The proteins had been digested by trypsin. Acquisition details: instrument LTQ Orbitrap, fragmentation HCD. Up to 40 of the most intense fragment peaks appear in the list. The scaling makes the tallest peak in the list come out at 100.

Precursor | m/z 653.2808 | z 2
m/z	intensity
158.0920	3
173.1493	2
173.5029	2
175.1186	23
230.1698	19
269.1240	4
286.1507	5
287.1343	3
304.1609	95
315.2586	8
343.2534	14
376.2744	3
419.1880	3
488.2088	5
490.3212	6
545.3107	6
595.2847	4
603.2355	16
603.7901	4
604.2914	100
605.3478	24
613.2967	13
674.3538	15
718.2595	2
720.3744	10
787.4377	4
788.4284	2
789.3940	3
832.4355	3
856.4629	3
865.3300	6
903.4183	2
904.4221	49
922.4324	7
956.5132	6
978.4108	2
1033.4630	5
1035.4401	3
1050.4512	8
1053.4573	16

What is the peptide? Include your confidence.
(+229.16)-LFDDS(+79.97)DER
Confidence: 99%

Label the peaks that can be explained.
158.0920: y1-NH3, 175.1186: y1, 230.1698: whole tag, 286.1507: y2-H2O, 287.1343: y2-NH3, 304.1609: y2, 315.2586: a1, 343.2534: b1, 419.1880: y3, 488.2088: y4-H3PO4, 490.3212: b2, 603.2355: y5-H3PO4, 604.2914: precursor-H3PO4(2+), 605.3478: b3, 718.2595: y6-H3PO4, 720.3744: b4, 789.3940: b5-H3PO4, 865.3300: y7-H3PO4, 904.4221: b6-H3PO4, 1033.4630: b7-H3PO4

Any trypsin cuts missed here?
Missed sites: 0.

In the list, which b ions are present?
b1, b2, b3 and b4.

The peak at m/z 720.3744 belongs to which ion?
The peak at m/z 720.3744 is assigned to b4, which represents the first 4 residues (LFDD), charge 1+.

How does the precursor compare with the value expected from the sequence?
A theoretical m/z of 653.2817 puts the error at -1.4 ppm.